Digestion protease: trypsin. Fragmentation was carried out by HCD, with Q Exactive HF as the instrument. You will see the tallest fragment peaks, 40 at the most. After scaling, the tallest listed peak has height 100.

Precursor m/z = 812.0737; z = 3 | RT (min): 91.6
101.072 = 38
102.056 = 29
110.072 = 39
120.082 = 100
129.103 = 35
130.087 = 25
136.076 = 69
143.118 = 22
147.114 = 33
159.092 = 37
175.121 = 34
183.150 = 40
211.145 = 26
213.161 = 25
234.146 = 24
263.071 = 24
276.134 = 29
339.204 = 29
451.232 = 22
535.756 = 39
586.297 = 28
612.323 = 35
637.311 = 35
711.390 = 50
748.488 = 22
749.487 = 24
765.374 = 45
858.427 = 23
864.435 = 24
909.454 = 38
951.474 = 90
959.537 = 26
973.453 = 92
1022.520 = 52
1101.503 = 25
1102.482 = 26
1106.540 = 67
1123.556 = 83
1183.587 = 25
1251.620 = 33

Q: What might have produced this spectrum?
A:
1. HLM[Oxidation]TLVM[Oxidation]DPLQTASVQWFER (confident)

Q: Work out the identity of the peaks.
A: 175.121 [y1]; 451.232 [y3]; 637.311 [y4]; 765.374 [y5]; 864.435 [y6]; 951.474 [y7]; 1022.520 [y8]; 1123.556 [y9]; 1251.620 [y10]; 612.323 [b5]; 711.390 [b6]; 858.427 [b7]; 973.453 [b8]; 535.756 [b9(2+)]; 1183.587 [b10]; 1106.540 [y9-17]; 909.454 [b8-64]; 183.150 [internal PL-28]; 211.145 [internal PL]; 213.161 [internal LV]; 263.071 [internal M[Oxidation]D]; 339.204 [internal PLQ]; 101.072 [Imm-Q]; 102.056 [Imm-E]; 110.072 [Imm-H]; 120.082 [Imm-F]; 159.092 [Imm-W]

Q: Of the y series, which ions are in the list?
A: y1, y3, y4, y5, y6, y7, y8, y9 and y10.

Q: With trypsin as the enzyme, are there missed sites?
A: No missed sites.